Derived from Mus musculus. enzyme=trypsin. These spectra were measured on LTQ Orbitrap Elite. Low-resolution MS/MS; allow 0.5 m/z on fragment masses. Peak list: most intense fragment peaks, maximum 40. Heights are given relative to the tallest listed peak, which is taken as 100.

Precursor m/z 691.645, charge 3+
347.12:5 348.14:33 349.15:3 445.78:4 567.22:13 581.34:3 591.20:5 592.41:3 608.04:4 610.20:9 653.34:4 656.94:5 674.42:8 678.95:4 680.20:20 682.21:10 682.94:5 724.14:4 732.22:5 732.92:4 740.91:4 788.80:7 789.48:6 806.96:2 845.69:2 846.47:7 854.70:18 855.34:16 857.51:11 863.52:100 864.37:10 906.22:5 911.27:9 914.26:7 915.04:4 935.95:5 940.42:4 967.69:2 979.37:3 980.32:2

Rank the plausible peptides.
NMNHIQSDNEYK[Label:13C(6)15N(2)]QDYR[Label:13C(6)15N(4)] (99%)

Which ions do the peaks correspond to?
348.14 y2
591.20 y4
567.22 y8²⁺
732.22 y11²⁺
788.80 y12²⁺
857.51 y13²⁺
610.20 b5
940.42 b8
863.52 b14²⁺
854.70 b14-H2O²⁺ or b14-NH3²⁺

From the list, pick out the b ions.
b5, b8 and b14.

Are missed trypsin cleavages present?
Zero.

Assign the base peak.
m/z 863.52 is assigned as b14²⁺, that is, the first 14 residues (NMNHIQSDNEYKQD), charge 2+.

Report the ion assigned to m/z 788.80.
m/z 788.80 is identified as y12²⁺, representing the last 12 residues (IQSDNEYKQDYR), charge 2+.